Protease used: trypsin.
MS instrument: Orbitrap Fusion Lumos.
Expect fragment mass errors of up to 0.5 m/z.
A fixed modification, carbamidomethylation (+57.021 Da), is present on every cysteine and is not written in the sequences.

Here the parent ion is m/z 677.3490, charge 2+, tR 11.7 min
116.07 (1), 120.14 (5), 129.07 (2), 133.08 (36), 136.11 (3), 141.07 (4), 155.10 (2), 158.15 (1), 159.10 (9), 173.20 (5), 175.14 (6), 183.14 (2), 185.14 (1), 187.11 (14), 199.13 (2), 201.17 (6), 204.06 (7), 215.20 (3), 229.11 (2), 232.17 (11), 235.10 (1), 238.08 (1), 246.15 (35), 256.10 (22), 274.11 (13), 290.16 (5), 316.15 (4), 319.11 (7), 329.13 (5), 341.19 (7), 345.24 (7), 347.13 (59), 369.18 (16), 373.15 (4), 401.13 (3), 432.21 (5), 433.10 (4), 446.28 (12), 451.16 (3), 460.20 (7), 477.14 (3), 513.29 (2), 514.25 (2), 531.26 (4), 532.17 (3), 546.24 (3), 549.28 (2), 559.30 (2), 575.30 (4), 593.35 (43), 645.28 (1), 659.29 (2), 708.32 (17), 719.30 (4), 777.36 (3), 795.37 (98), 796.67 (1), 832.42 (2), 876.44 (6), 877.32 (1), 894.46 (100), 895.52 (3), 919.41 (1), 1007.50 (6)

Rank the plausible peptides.
QDEGTYTVITVK (0.95)

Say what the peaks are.
894.46	b8
795.37	b7
347.13	y3
246.15	y2
460.20	y4
345.24	a3
876.44	b8-H2O
1007.50	b9
329.13	y3-H2O
531.26	b5
373.15	b3
136.11	immonium Y
895.52	b8 M+1
777.36	b7-H2O
229.11	y2-NH3

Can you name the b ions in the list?
b3, b5, b7, b8 and b9.

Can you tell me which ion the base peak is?
Ion b8 is the peak at m/z 894.46: the first 8 residues (QDEGTYTV), charge 1+.

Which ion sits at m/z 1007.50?
The ion observed at m/z 1007.50 is b9. It represents the first 9 residues (QDEGTYTVI), charge 1+.

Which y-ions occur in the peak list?
y2, y3 and y4.